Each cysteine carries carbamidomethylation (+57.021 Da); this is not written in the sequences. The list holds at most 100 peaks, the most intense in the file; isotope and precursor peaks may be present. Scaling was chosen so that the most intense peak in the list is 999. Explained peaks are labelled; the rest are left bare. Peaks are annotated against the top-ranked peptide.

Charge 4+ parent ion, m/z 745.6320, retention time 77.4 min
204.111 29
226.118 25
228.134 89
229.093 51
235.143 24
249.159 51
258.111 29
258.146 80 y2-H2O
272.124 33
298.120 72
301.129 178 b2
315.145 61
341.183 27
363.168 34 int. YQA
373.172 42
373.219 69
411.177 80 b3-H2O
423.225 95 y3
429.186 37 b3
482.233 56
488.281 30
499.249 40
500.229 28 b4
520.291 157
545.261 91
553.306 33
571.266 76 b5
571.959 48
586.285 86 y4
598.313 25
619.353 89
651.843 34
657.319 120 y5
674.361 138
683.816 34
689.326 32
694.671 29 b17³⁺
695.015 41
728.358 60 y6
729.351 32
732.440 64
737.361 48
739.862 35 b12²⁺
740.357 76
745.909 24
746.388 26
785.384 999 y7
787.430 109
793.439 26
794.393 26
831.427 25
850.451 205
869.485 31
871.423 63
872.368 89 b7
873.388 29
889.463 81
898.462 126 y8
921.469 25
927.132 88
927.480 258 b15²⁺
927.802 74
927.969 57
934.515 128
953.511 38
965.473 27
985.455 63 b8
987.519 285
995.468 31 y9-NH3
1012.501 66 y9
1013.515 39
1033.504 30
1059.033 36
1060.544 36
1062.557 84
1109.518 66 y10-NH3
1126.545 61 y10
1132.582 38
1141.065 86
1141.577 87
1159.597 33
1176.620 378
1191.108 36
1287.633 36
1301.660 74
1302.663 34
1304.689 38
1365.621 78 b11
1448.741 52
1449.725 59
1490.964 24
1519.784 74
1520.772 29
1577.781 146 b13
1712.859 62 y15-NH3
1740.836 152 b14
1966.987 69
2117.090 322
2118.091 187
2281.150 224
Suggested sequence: HYQAAWDLHKDIVYLNNLGAAYFEK (confidence 90%)
Modified residues: none | Theoretical neutral mass: 2978.4715 Da | Precursor error: +9.2 ppm | Explained intensity: 38% | Cleavages seen: 18 of 24

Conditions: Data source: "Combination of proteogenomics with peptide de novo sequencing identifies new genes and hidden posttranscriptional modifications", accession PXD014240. The sample was sourced from Sordaria macrospora. Sample conditions: strain: R19027 (wild type); genotype: wild type; genome: PRJNA391581; material: mycelium; time: 7 days; medium: BMM liquid medium; method: trypsin digestion, pH 8. The digestion used trypsin.